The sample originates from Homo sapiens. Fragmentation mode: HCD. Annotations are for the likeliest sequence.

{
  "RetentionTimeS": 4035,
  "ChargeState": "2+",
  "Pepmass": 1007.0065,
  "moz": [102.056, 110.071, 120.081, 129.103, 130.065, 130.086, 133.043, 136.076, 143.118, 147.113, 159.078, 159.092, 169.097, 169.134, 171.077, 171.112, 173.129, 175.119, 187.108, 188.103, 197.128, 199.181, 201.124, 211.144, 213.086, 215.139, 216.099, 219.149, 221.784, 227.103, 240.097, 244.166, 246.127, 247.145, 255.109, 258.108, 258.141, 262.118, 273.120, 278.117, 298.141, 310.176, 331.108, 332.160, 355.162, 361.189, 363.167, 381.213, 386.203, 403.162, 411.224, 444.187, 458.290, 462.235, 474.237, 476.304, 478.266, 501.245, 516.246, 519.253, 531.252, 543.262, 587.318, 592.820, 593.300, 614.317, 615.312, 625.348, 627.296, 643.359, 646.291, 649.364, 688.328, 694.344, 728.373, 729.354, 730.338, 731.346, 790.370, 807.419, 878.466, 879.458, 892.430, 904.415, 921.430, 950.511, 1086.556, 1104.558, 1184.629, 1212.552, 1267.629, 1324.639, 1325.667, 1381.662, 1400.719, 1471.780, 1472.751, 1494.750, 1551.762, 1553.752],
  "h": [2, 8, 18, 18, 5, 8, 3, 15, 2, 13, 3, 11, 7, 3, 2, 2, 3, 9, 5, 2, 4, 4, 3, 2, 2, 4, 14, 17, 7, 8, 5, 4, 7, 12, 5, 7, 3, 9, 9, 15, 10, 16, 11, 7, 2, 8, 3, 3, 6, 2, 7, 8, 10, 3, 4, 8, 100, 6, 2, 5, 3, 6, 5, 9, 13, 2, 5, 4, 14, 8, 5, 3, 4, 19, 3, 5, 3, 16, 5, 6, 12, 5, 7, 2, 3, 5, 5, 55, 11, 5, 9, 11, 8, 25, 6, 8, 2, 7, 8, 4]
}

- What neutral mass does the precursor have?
  2011.998 Da, where the mass equals 2 times (m/z − 1.00728).

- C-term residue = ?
  Lysine (K)

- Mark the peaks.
  147.113 (y1), 310.176 (y2), 381.213 (y3), 478.266 (y4), 593.300 (y5), 694.344 (y6), 807.419 (y7), 878.466 (y8), 1104.558 (y10), 1267.629 (y11), 1324.639 (y12), 1381.662 (y13), 1494.750 (y14), 1551.762 (y15), 247.145 (b2), 361.189 (b3), 462.235 (b4), 519.253 (b5), 129.103 (y1-18), 130.086 (y1-17), 1086.556 (y10-18), 501.245 (b5-18), 615.312 (b6-17), 728.373 (b8-18), 729.354 (b8-17), 892.430 (b9-17), 219.149 (a2), 143.118 (internal GL-28), 159.078 (internal TG), 169.097 (internal PA), 171.112 (internal GL), 188.103 (internal NT-28), 197.128 (internal IT-18), 213.086 (internal DP), 215.139 (internal IT), 216.099 (internal NT), 227.103 (internal PE), 255.109 (internal NTG-18), 262.118 (internal FN), 273.120 (internal NTG), 298.141 (internal PEA), 332.160 (internal PAY), 363.167 (internal FNT), 386.203 (internal NTGL), 411.224 (internal PEAI), 627.296 (internal PEAITD), 102.056 (E immonium), 120.081 (F immonium), 136.076 (Y immonium)

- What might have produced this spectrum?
  1. VFNTGLGGYPEAITDPAYK (99%)

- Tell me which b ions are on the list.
  b2, b3, b4 and b5.

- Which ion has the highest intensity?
  The m/z 478.266 peak is y4, meaning the last 4 residues (PAYK), charge 1+.

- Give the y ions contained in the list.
  y1, y2, y3, y4, y5, y6, y7, y8, y10, y11, y12, y13, y14 and y15.

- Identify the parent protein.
  Carbamoyl-phosphate synthase [ammonia], mitochondrial (CPS1, P31327), residues 72 to 90.